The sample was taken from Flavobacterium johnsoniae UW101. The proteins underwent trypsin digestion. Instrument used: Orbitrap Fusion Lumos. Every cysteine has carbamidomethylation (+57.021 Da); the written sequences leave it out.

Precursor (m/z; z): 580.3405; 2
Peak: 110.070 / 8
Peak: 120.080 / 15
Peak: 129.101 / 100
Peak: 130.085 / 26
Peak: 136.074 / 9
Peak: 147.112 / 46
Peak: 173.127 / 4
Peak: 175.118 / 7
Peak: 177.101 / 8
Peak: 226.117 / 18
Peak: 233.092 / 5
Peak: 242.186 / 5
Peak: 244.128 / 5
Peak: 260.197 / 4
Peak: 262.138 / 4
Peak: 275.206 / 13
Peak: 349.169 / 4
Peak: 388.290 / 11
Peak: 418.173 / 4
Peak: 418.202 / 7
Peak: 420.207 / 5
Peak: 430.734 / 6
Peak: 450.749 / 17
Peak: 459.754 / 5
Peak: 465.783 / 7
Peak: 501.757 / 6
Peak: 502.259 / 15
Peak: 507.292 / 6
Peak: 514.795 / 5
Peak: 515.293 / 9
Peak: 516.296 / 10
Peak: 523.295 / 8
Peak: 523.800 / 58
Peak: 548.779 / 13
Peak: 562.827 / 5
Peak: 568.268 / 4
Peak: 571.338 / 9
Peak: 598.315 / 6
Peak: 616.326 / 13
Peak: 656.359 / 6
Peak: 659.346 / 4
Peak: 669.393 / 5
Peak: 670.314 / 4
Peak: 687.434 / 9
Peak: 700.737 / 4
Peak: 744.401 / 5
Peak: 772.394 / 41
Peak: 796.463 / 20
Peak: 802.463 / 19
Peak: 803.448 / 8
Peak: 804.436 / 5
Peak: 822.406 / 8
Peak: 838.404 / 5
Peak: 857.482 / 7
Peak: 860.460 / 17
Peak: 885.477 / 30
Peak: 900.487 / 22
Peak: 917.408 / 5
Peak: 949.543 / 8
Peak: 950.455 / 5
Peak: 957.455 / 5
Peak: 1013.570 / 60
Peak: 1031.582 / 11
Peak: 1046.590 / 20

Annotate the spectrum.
{"147.11": "y1", "275.21": "y2", "388.29": "y3", "949.54": "y7", "1046.59": "y8", "523.80": "y8^2", "772.39": "b6", "885.48": "b7", "1013.57": "b8", "507.29": "b8^2", "129.10": "y1-H2O", "130.09": "y1-NH3", "514.80": "y8-H2O^2", "744.40": "a6", "857.48": "a7", "571.34": "p-H2O^2", "242.19": "LK internal", "120.08": "immonium F"}

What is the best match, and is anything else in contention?
IPFREELKK
P(correct): 0.99

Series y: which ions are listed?
y1, y2, y3, y7 and y8.

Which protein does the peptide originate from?
prolyl oligopeptidase (Fjoh_1313, A5FKD2), residues 72 to 80.

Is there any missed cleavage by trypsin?
2 (after R4 and K8).